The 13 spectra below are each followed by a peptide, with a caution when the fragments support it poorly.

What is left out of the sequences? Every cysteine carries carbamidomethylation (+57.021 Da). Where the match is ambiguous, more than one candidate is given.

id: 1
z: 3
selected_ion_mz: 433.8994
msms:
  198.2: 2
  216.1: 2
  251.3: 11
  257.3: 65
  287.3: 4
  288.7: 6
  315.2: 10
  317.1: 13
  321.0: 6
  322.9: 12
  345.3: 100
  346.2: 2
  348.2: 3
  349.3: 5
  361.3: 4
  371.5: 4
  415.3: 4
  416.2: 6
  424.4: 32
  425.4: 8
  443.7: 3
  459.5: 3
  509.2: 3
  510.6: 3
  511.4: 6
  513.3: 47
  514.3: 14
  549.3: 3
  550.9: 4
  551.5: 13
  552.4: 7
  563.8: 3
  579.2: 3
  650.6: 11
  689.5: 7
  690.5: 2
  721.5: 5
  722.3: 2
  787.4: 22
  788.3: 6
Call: none found

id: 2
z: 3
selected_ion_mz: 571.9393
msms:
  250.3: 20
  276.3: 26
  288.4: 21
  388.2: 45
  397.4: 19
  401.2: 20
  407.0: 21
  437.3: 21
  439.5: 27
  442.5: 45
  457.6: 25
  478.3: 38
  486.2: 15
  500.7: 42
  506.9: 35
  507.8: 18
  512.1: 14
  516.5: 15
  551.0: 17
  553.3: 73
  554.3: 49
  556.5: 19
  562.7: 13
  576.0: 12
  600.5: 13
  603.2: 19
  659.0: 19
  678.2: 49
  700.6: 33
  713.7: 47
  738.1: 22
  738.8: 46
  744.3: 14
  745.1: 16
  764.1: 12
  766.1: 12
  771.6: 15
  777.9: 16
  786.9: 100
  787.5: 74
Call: none found

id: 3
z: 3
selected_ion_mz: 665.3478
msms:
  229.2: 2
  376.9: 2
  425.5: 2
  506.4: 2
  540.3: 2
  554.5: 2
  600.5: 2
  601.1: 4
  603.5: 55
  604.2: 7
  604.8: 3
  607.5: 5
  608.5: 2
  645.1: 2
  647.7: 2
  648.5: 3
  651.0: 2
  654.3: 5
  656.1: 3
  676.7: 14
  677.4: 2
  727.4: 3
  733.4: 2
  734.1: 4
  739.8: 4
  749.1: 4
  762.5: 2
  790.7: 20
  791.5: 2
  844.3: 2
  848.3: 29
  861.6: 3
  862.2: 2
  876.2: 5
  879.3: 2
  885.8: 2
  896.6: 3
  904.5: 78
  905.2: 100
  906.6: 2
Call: not identified

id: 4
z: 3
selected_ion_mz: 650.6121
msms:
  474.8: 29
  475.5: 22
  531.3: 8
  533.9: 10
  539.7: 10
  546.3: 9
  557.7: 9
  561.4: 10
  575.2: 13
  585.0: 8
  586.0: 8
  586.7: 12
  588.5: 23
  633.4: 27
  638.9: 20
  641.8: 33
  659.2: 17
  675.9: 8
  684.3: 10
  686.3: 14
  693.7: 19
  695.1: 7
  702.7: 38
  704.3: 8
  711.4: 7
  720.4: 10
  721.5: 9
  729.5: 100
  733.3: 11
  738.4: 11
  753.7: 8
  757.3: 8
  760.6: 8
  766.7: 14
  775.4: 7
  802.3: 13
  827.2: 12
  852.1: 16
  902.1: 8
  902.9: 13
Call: unidentified

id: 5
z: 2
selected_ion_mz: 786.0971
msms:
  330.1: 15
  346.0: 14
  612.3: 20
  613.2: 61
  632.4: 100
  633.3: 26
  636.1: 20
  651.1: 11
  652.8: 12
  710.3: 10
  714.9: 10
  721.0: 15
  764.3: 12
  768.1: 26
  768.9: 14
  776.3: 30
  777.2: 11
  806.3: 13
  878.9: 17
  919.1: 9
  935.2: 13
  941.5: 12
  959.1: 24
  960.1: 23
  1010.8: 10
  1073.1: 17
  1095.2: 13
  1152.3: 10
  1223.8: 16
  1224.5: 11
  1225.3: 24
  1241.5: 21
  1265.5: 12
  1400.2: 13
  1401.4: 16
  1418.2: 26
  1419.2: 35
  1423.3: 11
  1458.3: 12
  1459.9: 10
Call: no reliable match

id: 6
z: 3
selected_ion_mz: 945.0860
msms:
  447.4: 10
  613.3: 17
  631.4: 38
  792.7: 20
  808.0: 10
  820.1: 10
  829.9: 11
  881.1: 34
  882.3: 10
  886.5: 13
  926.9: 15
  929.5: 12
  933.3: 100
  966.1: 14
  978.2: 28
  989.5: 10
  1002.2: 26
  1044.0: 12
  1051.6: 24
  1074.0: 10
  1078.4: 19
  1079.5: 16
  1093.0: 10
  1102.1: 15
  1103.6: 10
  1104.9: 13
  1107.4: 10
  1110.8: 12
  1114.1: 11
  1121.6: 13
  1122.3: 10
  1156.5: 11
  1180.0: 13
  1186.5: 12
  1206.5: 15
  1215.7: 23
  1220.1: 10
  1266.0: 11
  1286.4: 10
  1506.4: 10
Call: VLHGGGS(ph)ASMPSVTDAAGGGDAGPMVAMPR, probability 0.20; alternatively S(ph)GSGSDGTPVTM(ox)AM(ox)AAAGGAAAAVTGVATQR, probability 0.10; alternatively SGSGS(ph)DGTPVTM(ox)AM(ox)AAAGGAAAAVTGVATQR, probability 0.10; alternatively SGS(ph)GSDGTPVTM(ox)AM(ox)AAAGGAAAAVTGVATQR, probability 0.10
Ion assignments (first sequence): b20-H2O++ at 886.5, y9 at 929.5, y13 at 1215.7, y14 at 1286.4

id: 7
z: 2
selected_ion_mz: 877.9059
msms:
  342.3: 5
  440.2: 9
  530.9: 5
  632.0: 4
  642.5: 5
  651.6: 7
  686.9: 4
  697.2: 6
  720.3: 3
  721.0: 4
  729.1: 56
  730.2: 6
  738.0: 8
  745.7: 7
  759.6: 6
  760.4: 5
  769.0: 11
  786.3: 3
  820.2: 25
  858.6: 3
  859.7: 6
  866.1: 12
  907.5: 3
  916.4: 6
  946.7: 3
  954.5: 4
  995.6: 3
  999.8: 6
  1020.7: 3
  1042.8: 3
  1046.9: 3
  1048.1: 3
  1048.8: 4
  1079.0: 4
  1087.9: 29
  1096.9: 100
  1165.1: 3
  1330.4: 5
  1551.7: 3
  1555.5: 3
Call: not identified

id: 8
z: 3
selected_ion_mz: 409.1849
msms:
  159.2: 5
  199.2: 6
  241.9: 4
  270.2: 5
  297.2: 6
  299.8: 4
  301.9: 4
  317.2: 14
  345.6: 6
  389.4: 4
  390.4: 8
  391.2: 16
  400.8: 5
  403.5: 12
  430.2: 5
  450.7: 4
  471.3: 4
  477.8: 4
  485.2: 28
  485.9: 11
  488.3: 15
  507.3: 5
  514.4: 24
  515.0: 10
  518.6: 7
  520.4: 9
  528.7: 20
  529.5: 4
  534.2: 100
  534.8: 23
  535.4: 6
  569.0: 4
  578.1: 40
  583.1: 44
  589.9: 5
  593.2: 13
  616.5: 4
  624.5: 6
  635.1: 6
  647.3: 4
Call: ASDRYPS(ph)PPR, probability 0.65
Ion assignments: b2 at 159.2, b5++ at 297.2, y5++ at 317.2, b6++ at 345.6, precursor-H2O+++ at 403.5, b4 at 430.2, y8-H3PO4++ at 485.2, y9-H3PO4++ at 528.7, y8++ at 534.2, y9++ at 578.1, b5 at 593.2

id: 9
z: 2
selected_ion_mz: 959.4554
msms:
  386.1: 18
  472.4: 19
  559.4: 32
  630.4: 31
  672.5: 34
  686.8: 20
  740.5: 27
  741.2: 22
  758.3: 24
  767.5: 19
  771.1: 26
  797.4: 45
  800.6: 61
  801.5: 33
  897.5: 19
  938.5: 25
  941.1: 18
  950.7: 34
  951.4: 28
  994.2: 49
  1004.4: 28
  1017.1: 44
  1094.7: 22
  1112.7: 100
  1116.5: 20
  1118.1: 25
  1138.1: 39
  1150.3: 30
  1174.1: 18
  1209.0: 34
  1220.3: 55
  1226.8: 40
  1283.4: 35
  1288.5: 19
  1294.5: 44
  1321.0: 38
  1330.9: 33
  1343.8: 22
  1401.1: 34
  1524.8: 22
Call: S(ph)GTLPVGNPAEGGAASPLSR, probability 0.75; alternatively SGT(ph)LPVGNPAEGGAASPLSR, probability 0.10
Ion assignments (first sequence): y4 at 472.4, y5 at 559.4, y6 at 630.4, y8-H2O or y16++ at 740.5, y17++ or y9-H2O at 797.4, precursor-H2O++ at 950.7, y12 at 1112.7, y13 at 1226.8

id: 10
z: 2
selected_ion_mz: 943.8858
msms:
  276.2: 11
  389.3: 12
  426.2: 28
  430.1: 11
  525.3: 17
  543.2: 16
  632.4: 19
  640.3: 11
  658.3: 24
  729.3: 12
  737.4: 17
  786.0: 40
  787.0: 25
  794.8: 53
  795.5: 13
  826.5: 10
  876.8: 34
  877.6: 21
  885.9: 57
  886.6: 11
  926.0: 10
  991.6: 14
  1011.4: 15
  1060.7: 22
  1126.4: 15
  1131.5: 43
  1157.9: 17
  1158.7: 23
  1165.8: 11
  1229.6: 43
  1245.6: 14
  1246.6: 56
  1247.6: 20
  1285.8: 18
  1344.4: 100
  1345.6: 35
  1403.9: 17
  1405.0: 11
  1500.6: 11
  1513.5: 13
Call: unassigned

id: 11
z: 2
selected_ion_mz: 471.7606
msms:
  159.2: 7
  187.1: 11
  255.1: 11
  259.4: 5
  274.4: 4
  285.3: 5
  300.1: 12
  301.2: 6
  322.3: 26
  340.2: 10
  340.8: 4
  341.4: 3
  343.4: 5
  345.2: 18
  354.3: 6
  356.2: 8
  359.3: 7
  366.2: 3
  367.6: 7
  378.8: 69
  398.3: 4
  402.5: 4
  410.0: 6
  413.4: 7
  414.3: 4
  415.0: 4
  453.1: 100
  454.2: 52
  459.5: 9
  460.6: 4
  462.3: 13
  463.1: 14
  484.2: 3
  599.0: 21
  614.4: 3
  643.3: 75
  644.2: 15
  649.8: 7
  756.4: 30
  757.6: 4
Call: EGLIAHFR, probability 0.50
Ion assignments: a2 at 159.2, b2 at 187.1, b3 at 300.1, y2 or y5++ at 322.3, y6++ at 378.8, b4 at 413.4, y3 at 459.5, precursor-H2O++ at 463.1, b5 at 484.2, y5 at 643.3, y5 13C at 644.2, y6 at 756.4, y6 13C at 757.6

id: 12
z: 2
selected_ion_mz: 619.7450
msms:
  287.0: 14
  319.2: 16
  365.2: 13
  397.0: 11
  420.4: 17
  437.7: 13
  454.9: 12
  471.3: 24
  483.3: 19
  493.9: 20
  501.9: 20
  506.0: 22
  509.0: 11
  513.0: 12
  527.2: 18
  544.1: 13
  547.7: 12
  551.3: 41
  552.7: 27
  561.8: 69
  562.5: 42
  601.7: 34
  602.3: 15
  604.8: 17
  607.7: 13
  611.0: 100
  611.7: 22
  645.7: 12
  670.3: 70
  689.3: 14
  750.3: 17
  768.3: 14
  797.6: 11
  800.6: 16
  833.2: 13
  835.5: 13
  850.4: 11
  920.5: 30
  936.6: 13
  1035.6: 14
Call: no reliable match

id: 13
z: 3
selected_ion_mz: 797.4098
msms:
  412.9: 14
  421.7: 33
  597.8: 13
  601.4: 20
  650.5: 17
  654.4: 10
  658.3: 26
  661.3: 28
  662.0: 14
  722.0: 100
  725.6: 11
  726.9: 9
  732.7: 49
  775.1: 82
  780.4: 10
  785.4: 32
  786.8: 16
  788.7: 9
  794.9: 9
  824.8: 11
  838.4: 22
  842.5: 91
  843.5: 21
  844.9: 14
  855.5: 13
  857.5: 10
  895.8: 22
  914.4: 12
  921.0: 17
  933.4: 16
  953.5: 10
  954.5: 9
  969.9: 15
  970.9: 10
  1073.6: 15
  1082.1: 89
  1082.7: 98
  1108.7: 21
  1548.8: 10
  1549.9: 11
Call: NIPLGAEVHNVEFQPGSGGQLAR, probability 0.90
Chemical formula: C104H164N32O33
Theoretical neutral mass: 2389.2139 Da
Ion assignments: y9++ at 421.7, y6 at 601.4, y21+++ at 722.0, b14++ at 775.1, y9 at 842.5, y9 13C at 843.5, b17++ at 895.8, b9-NH3 at 914.4, y10-NH3 at 953.5, y21++ at 1082.1, b22++ at 1108.7, b14 at 1548.8, b14 13C at 1549.9

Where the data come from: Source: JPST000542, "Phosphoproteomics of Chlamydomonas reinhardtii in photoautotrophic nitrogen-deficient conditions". The study asks which phosphorylation events depend on the kinase TAR1 in Chlamydomonas reinhardtii under photoautotrophic nitrogen-deficient conditions with air containing 5% CO2. Wild type, the tar1-1 mutant and a third line (C1, probably a complemented line) were sampled at 0, 0.5 and 6 h, with four replicates each, for phosphoproteomics. Cleavage enzyme: trypsin. Run on LTQ Orbitrap. Fragment tolerance: 0.5 m/z.